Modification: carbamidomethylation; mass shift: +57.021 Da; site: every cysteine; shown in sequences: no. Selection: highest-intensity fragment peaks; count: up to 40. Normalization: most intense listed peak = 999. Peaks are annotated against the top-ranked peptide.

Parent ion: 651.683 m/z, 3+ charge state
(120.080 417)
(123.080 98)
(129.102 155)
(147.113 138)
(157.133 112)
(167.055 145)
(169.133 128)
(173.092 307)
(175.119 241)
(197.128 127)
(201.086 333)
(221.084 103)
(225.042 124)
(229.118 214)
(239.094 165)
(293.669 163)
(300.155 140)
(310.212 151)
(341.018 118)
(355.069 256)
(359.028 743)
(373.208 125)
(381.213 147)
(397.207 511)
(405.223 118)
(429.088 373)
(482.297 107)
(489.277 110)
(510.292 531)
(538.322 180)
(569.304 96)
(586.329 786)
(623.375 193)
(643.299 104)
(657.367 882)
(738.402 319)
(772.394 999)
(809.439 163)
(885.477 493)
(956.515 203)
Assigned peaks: 175.12 y1; 489.28 y4; 586.33 y5; 293.67 y5 2+; 657.37 y6; 772.39 y7; 885.48 y8; 956.52 y9; 201.09 b2; 397.21 b4; 510.29 b5; 623.38 b6; 738.40 b7; 809.44 b8; 569.30 y5-NH3; 173.09 a2; 482.30 a5; 169.13 internal-PV-CO; 197.13 internal-PV; 229.12 internal-ID; 300.16 internal-IDA; 310.21 internal-PVI; 373.21 internal-STAI; 538.32 internal-PVIID
Sequence: (+26.02)-SSPVIIDASTAIDAPSNLR
Certainty: 85%
Alternatives: n/a
Mods: an acetaldehyde adduct on the N-terminus
Intensity explained: 69%
Bond coverage: 13 of 18
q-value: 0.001
Source protein: Fibronectin (Fn1, P11276)
Organism: Mus musculus
Observed mass: 1952.027 Da

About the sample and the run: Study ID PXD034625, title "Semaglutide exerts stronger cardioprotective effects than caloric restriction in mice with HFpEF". The sample derives from Mus musculus. Proteins were proteolysed with trypsin. Fragmentation by HCD.